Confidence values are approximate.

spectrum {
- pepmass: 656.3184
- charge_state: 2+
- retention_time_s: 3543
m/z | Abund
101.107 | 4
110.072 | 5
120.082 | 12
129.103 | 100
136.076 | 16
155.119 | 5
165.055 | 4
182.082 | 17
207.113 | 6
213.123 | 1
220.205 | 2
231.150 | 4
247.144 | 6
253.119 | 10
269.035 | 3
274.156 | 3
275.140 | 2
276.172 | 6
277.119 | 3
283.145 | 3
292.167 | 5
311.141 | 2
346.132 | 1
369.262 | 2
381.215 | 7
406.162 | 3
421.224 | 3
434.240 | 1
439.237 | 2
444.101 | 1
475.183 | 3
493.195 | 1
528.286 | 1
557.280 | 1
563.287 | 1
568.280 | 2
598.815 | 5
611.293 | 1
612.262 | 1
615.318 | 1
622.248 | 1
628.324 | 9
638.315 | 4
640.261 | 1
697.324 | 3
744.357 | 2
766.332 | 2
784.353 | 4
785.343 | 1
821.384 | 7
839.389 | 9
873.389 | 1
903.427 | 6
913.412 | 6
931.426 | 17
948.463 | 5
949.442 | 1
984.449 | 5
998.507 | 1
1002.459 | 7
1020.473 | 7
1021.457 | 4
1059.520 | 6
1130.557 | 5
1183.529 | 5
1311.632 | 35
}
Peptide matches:
- KYFEESFKAY: almost certain
Molecular formula: C64H86N12O18
Mass error: +3.0 ppm
Matched intensity: 47%
Bonds covered: 9 of 9
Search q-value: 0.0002
Taxon: Homo sapiens
Neutral mass: 1310.622 Da
Residues the ladder does not order: none
Fragment assignments: 182.082 y1 | 253.119 y2 | 381.215 y3 | 528.286 y4 | 615.318 y5 | 744.357 y6 | 1020.473 y8 | 1183.529 y9 | 292.167 b2 | 439.237 b3 | 568.280 b4 | 697.324 b5 | 784.353 b6 | 931.426 b7 | 1059.520 b8 | 1130.557 b9 | 1002.459 y8-18 | 274.156 b2-18 | 275.140 b2-17 | 421.224 b3-18 | 913.412 b7-18 | 101.107 a1 | 903.427 a7 | 1311.632 parent | 406.162 int(FEE) | 434.240 int(SFKA) | 493.195 int(FEES) | 120.082 immonium F | 136.076 immonium Y

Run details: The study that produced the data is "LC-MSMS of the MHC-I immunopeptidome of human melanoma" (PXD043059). The sample under study is from Homo sapiens. Sample details: extract: MHC class I immunoprecipitated peptides. The samples were not digested with a protease. Data were collected on orbitrap.